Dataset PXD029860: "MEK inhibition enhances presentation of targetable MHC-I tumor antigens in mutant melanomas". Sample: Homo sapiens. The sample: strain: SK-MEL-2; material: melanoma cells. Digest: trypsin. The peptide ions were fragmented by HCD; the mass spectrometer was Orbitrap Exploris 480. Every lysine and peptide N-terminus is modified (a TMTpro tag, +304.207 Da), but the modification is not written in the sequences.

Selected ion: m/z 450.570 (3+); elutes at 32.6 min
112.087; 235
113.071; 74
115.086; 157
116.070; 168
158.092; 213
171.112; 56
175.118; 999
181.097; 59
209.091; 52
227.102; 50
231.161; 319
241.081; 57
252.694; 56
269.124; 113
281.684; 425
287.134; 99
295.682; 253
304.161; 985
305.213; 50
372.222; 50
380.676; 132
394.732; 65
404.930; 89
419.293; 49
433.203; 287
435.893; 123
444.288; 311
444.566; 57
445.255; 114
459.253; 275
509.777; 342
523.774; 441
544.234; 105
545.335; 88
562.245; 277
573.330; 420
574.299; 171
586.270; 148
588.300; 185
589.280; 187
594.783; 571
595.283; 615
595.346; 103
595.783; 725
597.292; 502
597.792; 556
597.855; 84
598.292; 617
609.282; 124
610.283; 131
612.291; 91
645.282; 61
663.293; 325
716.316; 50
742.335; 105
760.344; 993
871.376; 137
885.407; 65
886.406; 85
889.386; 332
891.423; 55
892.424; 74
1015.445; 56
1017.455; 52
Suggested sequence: REPTEEER - 0.99
Modifications: only the fixed ones; Intensity explained: 50%; Backbone bonds with an ion: 7 of 7; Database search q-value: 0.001; Specificity: one end was not made by the enzyme; Residues the ladder does not order: none
Assignments:
immonium R-NH3 112.087
y1-NH3 158.092
y1 175.118
EP-H2O internal 209.091
EP internal 227.102
b1++ 231.161
y2-NH3 287.134
b2++ 295.682
y2 304.161
whole tag 305.213
y6++ 380.676
b4++ 394.732
y3 433.203
parent-H2O+++ 444.566
b5++ 459.253
b6++ 523.774
y4-H2O 544.234
y4 562.245
b2-NH3 573.330
b7++ 588.300
y5-H2O 645.282
y5 663.293
y6-H2O 742.335
y6 760.344
y7-H2O 871.376
y7 889.386